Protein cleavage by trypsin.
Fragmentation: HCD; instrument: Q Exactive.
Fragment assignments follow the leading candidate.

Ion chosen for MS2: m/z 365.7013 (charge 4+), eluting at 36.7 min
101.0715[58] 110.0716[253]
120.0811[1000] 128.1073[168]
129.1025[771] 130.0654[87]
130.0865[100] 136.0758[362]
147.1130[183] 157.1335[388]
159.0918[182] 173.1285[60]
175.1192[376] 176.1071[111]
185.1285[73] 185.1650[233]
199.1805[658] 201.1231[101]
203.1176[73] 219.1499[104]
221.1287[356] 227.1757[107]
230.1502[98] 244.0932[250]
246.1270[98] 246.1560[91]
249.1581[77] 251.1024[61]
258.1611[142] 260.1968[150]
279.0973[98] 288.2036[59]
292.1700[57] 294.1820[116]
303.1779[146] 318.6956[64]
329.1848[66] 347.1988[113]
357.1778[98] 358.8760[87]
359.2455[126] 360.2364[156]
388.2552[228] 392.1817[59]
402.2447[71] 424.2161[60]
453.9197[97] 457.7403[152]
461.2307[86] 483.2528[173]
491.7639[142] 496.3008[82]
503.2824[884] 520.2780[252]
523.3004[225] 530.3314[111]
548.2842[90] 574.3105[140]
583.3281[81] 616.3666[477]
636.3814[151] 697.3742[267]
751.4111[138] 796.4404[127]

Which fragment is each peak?
120.0811 -> imm(F); 175.1192 -> y1; 221.1287 -> a2; 697.3742 -> y6; 110.0716 -> imm(H); 159.0918 -> imm(W); 483.2528 -> y8-NH3 2+; 491.7639 -> y8 2+; 796.4404 -> y7; 359.2455 -> y3; 246.1560 -> y2; 496.3008 -> y4; 583.3281 -> y5; 292.1700 -> y5 2+

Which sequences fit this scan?
TFTKWVNSHLAR [almost certain, 99%]

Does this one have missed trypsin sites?
1 skipped, after K4.